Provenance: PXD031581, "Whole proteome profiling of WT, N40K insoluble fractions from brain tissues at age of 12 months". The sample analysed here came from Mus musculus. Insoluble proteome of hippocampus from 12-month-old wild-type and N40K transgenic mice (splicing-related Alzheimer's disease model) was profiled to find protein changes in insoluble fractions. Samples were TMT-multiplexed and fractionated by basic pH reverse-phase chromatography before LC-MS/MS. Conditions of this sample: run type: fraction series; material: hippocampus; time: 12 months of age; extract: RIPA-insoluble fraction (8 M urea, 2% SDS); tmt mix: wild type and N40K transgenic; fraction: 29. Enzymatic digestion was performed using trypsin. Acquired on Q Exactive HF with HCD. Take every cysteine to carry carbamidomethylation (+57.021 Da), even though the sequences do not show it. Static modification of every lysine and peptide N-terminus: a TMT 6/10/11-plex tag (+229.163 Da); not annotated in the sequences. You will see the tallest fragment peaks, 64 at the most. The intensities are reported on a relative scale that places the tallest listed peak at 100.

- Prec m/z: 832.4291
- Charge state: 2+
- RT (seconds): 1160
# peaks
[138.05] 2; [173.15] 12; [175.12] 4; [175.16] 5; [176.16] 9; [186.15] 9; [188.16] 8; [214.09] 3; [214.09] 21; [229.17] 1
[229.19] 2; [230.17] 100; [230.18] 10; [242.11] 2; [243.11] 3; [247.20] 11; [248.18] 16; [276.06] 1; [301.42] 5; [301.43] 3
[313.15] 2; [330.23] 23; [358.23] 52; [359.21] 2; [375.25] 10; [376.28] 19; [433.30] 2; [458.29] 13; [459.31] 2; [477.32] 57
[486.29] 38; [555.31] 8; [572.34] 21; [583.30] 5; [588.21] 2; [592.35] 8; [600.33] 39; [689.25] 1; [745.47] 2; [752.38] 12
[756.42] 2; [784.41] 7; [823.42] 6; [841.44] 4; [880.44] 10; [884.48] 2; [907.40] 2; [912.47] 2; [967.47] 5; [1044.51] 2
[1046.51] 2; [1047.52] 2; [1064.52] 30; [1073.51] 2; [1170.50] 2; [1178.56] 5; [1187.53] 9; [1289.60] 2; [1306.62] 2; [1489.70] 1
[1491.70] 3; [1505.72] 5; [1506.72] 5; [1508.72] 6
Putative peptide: QQNPSGACDTK
Assignment confidence: secure, 99%
Modifications: only the fixed ones; Formula: C62[13C]8H116N18[15N]2O24S; Bonds covered: 10 of 10; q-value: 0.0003; Protein match: Centrosome-associated protein ALMS1 (Alms1, Q8K4E0); Residues: 2706-2716; Observed mass: 1662.844 Da
Peak assignments: 230.17 -> tag ion, 242.11 -> int PSG, 243.11 -> int QN, 276.06 -> int CD, 313.15 -> int PSGA, 330.23 -> a1, 358.23 -> b1, 376.28 -> y1, 458.29 -> a2, 459.31 -> y2-H2O, 477.32 -> y2, 486.29 -> b2, 572.34 -> a3, 583.30 -> b3-NH3, 588.21 -> int PSGACD, 592.35 -> y3, 600.33 -> b3, 752.38 -> y4, 756.42 -> a5, 784.41 -> b5, 823.42 -> y5, 841.44 -> b6, 880.44 -> y6, 884.48 -> a7, 912.47 -> b7, 967.47 -> y7, 1046.51 -> y8-H2O, 1047.52 -> y8-H2O 13C, 1064.52 -> y8, 1170.50 -> b9-NH3, 1178.56 -> y9, 1187.53 -> b9, 1289.60 -> y10-NH3, 1306.62 -> y10